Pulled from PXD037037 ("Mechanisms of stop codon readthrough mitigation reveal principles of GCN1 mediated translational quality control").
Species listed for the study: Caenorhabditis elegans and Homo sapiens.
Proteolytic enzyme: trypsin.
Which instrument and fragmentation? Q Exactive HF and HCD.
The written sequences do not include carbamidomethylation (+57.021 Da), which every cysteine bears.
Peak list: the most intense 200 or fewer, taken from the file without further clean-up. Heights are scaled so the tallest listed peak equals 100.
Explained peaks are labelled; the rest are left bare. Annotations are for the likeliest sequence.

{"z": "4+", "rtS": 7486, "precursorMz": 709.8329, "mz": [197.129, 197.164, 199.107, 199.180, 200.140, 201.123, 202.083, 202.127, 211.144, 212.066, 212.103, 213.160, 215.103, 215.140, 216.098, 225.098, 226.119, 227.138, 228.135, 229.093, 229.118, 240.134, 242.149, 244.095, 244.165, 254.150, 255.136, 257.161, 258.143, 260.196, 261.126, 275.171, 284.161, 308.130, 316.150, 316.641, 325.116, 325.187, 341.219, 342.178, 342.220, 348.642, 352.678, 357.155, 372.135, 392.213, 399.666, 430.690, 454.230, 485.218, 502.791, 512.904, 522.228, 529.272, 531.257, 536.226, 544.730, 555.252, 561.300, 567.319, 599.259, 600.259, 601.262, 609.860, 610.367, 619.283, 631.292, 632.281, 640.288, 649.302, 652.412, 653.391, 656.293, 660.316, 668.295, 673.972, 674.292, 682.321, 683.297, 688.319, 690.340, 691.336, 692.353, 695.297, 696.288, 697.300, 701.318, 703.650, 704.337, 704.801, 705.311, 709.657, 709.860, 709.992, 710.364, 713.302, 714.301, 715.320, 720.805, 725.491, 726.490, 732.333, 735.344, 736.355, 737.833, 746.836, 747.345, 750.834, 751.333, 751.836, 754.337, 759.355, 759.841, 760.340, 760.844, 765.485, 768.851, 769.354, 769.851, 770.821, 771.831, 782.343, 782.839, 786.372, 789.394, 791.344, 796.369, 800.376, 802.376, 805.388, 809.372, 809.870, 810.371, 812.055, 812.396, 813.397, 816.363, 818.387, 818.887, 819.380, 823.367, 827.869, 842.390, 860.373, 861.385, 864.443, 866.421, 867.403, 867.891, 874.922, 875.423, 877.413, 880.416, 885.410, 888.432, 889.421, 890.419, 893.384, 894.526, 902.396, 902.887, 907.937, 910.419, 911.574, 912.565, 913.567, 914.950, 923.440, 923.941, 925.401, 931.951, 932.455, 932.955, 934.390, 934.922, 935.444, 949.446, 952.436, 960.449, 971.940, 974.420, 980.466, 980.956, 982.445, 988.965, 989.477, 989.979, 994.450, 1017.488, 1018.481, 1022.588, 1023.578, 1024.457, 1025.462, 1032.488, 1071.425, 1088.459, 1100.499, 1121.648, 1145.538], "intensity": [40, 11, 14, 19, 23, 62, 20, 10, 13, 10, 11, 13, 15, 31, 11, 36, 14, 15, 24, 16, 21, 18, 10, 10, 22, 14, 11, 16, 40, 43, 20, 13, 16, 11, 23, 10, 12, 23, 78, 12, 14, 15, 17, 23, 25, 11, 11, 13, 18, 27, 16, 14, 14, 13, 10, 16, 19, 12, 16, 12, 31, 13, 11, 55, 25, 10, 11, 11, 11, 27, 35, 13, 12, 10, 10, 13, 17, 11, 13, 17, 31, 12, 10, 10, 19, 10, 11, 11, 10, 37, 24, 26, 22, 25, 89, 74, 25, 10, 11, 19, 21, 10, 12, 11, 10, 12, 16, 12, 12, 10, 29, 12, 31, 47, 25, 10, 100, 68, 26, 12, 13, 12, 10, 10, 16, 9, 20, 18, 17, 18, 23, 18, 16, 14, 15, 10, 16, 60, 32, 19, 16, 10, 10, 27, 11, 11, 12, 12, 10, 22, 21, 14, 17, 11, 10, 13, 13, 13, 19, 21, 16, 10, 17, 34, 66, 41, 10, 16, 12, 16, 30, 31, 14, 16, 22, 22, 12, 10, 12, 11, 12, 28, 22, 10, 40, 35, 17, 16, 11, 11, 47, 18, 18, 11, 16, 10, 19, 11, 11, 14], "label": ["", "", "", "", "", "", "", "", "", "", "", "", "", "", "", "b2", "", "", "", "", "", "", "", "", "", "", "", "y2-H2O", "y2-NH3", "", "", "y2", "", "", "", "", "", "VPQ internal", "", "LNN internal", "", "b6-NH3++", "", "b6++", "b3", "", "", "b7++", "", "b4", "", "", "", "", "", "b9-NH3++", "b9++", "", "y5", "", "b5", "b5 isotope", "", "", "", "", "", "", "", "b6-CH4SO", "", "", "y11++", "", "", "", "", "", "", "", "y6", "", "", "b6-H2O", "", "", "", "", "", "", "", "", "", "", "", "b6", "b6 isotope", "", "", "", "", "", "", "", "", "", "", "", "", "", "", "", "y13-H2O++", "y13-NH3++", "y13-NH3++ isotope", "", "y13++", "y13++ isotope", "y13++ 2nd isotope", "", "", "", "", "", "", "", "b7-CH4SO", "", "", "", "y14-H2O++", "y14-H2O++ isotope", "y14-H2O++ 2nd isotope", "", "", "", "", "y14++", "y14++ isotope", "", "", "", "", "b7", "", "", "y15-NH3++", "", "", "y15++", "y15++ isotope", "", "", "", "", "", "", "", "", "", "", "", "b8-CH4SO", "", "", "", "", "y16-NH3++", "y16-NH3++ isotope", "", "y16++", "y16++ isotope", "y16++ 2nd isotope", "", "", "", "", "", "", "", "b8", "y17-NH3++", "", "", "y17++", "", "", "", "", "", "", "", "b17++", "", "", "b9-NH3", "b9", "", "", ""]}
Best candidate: HSM[Oxidation]LNNFNNIVPQQLNEVENTAQK with a calcium ion in place of two protons (+37.947 Da); the site is not settled
Certainty: 0.90
From protein: Stress-induced protein 1 (sip-1, Q20363)
Protein positions: 29-52
Organism: Caenorhabditis elegans
Neutral mass: 2835.302 Da